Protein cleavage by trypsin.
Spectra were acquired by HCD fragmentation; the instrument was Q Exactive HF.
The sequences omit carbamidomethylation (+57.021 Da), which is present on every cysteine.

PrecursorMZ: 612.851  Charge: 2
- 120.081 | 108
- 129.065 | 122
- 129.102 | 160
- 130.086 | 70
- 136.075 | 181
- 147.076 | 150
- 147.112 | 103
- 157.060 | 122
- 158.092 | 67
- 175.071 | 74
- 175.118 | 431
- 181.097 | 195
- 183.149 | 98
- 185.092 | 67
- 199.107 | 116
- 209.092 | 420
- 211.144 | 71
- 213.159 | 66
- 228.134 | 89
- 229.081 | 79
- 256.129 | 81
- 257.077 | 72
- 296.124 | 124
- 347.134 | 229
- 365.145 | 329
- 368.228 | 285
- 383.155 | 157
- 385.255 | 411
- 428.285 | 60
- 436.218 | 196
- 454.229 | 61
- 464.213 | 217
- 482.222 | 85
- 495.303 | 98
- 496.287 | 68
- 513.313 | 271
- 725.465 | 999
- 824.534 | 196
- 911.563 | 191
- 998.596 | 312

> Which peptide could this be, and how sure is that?
EPSSVLVQPLR
Match probability: 99%

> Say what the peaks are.
SS-CO internal 147.076
SS-H2O internal 157.060
y1-NH3+ 158.092
SS internal 175.071
y1+ 175.118
PL-CO internal 183.149
PS internal 185.092
a2+ 199.107
b2-H2O+ 209.092
PL internal 211.144
VL internal 213.159
VQ internal 228.134
b3-H2O+ 296.124
y3-NH3+ 368.228
b4-H2O+ 383.155
y3+ 385.255
b5-H2O+ 482.222
y4-H2O+ 495.303
y4-NH3+ 496.287
y4+ 513.313
y6+ 725.465
y7+ 824.534
y8+ 911.563
y9+ 998.596

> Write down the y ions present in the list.
y1, y3, y4, y6, y7, y8 and y9.

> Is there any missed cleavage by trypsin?
Missed cleavages: none.

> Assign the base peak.
m/z 725.465 is y6+: the last 6 residues (LVQPLR), charge 1+.

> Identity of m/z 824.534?
The annotation at m/z 824.534 is y7+, which stands for the last 7 residues (VLVQPLR), charge 1+.